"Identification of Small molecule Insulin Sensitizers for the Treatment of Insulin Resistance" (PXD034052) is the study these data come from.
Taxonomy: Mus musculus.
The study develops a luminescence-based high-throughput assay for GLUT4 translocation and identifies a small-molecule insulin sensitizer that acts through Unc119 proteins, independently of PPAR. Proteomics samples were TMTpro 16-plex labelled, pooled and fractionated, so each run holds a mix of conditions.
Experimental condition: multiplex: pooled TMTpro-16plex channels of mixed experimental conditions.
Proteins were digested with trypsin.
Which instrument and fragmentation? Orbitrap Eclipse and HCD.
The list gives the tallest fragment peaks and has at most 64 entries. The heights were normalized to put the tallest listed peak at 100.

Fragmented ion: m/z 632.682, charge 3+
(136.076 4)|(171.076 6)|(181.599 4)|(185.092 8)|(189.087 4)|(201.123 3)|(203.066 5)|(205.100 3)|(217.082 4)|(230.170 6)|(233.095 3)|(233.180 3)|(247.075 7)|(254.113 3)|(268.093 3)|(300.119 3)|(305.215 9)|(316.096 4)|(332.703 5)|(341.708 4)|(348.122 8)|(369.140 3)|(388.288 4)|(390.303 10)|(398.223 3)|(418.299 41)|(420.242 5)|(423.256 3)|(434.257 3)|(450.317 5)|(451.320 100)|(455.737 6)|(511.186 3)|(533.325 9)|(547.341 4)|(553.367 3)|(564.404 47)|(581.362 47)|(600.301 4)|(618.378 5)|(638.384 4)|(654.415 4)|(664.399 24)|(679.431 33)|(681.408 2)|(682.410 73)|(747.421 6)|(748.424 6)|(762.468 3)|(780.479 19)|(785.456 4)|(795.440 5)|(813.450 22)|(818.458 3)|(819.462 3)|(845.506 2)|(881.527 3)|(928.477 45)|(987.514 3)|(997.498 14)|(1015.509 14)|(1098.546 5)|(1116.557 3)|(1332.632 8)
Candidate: [+304.2071]-IYTMDSTTDIK[+304.2071] (99%)
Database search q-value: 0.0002 | Peptide ends: one end was not made by the enzyme | Stretches of unproven order: none
Annotation: 451.320 [y1], 564.404 [y2], 679.431 [y3], 780.479 [y4], 881.527 [y5], 418.299 [b1], 581.362 [b2], 682.410 [b3], 813.450 [b4], 928.477 [b5], 1015.509 [b6], 1116.557 [b7], 1332.632 [b9], 762.468 [y4-H2O], 664.399 [b3-H2O], 795.440 [b4-H2O], 997.498 [b6-H2O], 1098.546 [b7-H2O], 390.303 [a1], 553.367 [a2], 654.415 [a3], 785.456 [a4], 987.514 [a6], 171.076 [internal-ST-H2O], 189.087 [internal-ST], 203.066 [internal-DS], 205.100 [internal-TM-CO], 217.082 [internal-TD], 233.095 [internal-TM], 247.075 [internal-MD], 348.122 [internal-TMD], 511.186 [internal-YTMD], 136.076 [immonium Y], 305.215 [whole tag]